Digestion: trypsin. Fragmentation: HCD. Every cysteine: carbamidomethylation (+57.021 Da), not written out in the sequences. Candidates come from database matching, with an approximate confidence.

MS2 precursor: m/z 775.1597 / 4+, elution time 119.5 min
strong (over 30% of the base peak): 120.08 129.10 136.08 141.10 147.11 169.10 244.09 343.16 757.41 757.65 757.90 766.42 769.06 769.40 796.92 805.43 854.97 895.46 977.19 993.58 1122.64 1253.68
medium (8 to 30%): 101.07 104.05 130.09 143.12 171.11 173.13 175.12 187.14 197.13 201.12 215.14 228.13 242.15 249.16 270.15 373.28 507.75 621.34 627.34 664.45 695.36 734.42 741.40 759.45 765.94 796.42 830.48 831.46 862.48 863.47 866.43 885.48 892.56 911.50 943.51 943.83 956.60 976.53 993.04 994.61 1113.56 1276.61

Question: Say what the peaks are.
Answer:
mz,ion
147.11,y1 +K
373.28,y3 +LL
187.14,y3(2+)
664.45,y5 +YK
892.56,y7 +DL
993.58,y8 +T
1122.64,y9 +E
1253.68,y10 +M
627.34,y10(2+)
741.40,y12(2+) +DL
805.43,y13(2+) +Q
854.97,y14(2+) +V
911.50,y15(2+) +I
993.04,y16(2+) +Y
943.51,y23(3+)
977.19,y24(3+) +T
169.10,b2 +AP
270.15,b3 +T
507.75,b9(2+)
1113.56,b10 +V
1276.61,b11 +Y
695.36,b12(2+) +I
866.43,b15(2+) +VQD
129.10,y1-H2O
130.09,y1-NH3
796.42,y13-H2O(2+)
796.92,y13-NH3(2+)
141.10,a2
242.15,a3
197.13,internal-TI-H2O
215.14,internal-TI
228.13,internal-VQ
244.09,internal-QD
343.16,internal-VQD
101.07,Q immonium
104.05,M immonium
136.08,Y immonium

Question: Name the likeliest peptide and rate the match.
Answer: APTIEQMKDVYIVQDLMETDLYKLLK (very high, 99%)

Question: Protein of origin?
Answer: Mitogen-activated protein kinase 1 (MAPK1, P28482), residues 92 to 117.